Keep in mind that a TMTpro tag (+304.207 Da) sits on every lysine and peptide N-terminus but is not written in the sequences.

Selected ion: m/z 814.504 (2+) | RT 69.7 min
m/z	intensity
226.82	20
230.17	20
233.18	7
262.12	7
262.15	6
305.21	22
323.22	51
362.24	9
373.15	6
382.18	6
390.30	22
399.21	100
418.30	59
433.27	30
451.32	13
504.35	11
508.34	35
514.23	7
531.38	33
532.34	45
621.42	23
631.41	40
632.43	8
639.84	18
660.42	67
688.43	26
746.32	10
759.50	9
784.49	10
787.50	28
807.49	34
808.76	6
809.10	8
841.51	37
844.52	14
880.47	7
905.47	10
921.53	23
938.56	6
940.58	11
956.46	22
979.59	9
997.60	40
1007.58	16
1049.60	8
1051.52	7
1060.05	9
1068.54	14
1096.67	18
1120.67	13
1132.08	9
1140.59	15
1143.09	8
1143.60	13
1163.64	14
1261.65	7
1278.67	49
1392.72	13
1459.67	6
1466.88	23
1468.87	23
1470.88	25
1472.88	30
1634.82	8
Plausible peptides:
- GAVVGVGYLGK	99%
Elemental formula: C63[13C]14H128N14[15N]4O19; Matched intensity: 35%; Bond coverage: 10 of 10; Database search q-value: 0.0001; Protein: Oxidoreductase family protein (Bd1496, Q6MMX6); Precursor neutral mass: 1626.993 Da; Residues whose order the peaks leave open: none
What each peak is:
mz,ion
451.32,y1 +K
508.34,y2 +G
621.42,y3 +L
784.49,y4 +Y
841.51,y5 +G
940.58,y6 +V
997.60,y7 +G
1096.67,y8 +V
362.24,b1 +G
433.27,b2 +A
532.34,b3 +V
631.41,b4 +V
688.43,b5 +G
787.50,b6 +V
844.52,b7 +G
1007.58,b8 +Y
1120.67,b9 +L
504.35,a3
759.50,a6
979.59,a8
305.21,cleaved tag

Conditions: The sample originates from Bdellovibrio bacteriovorus HD100. The sample: strain: HD100 and K-12 MG1655; material: cell pellet; genotype: wild type; medium: Ca/HEPES buffer. The digest was prepared with trypsin. Measurements were performed with Orbitrap Fusion Lumos as the instrument.